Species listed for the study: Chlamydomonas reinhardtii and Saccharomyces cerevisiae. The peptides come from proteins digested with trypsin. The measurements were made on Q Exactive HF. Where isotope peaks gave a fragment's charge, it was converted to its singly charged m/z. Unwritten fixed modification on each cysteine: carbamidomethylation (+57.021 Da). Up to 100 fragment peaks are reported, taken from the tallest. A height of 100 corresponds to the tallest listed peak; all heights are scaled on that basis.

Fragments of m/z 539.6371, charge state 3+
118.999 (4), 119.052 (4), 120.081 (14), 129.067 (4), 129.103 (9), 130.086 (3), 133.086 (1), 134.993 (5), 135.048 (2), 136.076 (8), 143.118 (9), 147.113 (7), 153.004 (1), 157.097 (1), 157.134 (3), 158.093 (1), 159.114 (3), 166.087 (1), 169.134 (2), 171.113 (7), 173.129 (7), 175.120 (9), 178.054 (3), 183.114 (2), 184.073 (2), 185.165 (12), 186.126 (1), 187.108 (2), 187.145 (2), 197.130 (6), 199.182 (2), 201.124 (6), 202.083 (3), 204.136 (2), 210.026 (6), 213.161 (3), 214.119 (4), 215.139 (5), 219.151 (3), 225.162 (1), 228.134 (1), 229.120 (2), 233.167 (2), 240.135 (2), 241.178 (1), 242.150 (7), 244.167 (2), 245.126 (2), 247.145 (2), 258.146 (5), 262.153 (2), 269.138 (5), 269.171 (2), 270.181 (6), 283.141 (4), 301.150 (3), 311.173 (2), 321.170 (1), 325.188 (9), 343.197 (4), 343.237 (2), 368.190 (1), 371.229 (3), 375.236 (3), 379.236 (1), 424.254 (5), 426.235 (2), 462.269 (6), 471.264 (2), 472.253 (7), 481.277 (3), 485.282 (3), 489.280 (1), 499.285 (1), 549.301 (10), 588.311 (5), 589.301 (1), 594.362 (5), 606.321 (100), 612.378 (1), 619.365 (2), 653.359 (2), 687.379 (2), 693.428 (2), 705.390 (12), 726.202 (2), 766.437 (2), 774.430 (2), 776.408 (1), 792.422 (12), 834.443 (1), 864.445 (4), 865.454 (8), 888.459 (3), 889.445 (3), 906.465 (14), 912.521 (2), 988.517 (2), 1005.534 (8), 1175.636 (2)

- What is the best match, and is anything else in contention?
  GALTVGIVNSVGSSISR
Reliability: almost certain
Also possible: n/a

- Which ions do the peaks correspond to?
  175.120 y1+, 262.153 y2+, 375.236 y3+, 462.269 y4+, 549.301 y5+, 606.321 y6+, 705.390 y7+, 792.422 y8+, 906.465 y9+, 1005.534 y10+, 1175.636 y12+, 129.067 b2+, 242.150 b3+, 343.197 b4+, 499.285 b6+, 612.378 b7+, 912.521 b10+, 158.093 y1-NH3+, 245.126 y2-NH3+, 588.311 y6-H2O+, 589.301 y6-NH3+, 687.379 y7-H2O+, 888.459 y9-H2O+, 889.445 y9-NH3+, 988.517 y10-NH3+, 325.188 b4-H2O+, 424.254 b5-H2O+, 481.277 b6-H2O+, 594.362 b7-H2O+, 693.428 b8-H2O+, 129.103 int. VG-CO, 143.118 int. GI-CO, 157.097 int. VG, 159.114 int. SV-CO, 171.113 int. GI, 173.129 int. TV-CO, 183.114 int. TV-H2O, 184.073 int. NS-H2O, 185.165 int. IV-CO, 186.126 int. VN-CO, 187.108 int. SV, 187.145 int. LT-CO, 197.130 int. LT-H2O, 201.124 int. TV, 202.083 int. NS, 213.161 int. IV, 214.119 int. VN, 215.139 int. LT, 240.135 int. TVG-H2O, 258.146 int. TVG, 270.181 int. VGI, 283.141 int. VNS-H2O, 301.150 int. VNS, 371.229 int. LTVG